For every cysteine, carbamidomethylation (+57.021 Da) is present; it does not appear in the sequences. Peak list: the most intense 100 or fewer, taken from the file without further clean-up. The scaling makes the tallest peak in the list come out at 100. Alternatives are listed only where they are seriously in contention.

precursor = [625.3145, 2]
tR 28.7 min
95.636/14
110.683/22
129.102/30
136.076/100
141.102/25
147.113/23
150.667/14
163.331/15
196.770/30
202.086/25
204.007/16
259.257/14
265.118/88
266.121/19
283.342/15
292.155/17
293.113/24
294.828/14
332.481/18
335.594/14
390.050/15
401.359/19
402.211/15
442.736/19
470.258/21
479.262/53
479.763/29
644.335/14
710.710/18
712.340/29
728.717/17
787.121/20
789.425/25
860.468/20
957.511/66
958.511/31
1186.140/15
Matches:
  YEPASHTFAVK	90%
PTMs: none
Calculated mass: 1248.6139 Da
Intensity explained: 55%
Order taken from the database: Y1-E2, S5-V10
Peak assignments: y1 at 147.11 | y7 at 789.43 | y8 at 860.47 | y9 at 957.51 | y9++ at 479.26 | b2 at 293.11 | y1-H2O at 129.10 | y9-H2O++ at 470.26 | a2 at 265.12 | Imm-Y at 136.08 | a2 13C at 266.12 | y9++ 13C at 479.76 | y9 13C at 958.51

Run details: The biological source of the sample is Dicentrarchus labrax. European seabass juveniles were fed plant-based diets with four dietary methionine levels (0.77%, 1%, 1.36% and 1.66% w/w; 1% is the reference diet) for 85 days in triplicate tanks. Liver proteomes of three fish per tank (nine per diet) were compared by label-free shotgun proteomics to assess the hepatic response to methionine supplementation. Sample details: material: liver; time: 85 days of feeding. Peptides were produced with trypsin as the protease. The experiment used Q Exactive as its mass spectrometer.